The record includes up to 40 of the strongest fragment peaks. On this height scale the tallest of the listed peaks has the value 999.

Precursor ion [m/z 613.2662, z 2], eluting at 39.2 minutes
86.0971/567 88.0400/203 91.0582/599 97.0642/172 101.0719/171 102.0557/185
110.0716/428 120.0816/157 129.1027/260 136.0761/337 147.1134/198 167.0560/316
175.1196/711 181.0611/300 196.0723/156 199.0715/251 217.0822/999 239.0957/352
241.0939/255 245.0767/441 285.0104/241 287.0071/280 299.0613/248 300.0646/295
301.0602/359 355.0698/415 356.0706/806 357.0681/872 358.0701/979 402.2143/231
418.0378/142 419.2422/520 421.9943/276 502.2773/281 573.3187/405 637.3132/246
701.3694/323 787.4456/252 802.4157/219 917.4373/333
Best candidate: DEDTQAM[+15.9949]PFR, probability 0.90
Modifications: oxidation on M7
Monoisotopic mass: 1224.5081 Da
Error: +7.9 ppm
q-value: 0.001
Precursor neutral mass: 1224.518 Da
Fragment matches: {"y1 +R": 175.1196, "y3 +PF": 419.2422, "y5 +AM[+15.9949]": 637.3132, "b2 +DE": 245.0767, "y3-NH3": 402.2143, "y4-CH4SO": 502.2773, "y5-CH4SO": 573.3187, "y6-CH4SO": 701.3694, "y7-CH4SO": 802.4157, "a1": 88.0400, "a2": 217.0822, "immonium Q": 101.0719, "immonium E": 102.0557, "immonium F": 120.0816}

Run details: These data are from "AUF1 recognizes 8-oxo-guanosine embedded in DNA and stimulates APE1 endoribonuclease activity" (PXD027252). The origin of the sample is Homo sapiens. Protein cleavage by trypsin. Instrument: Q Exactive; fragmentation: HCD.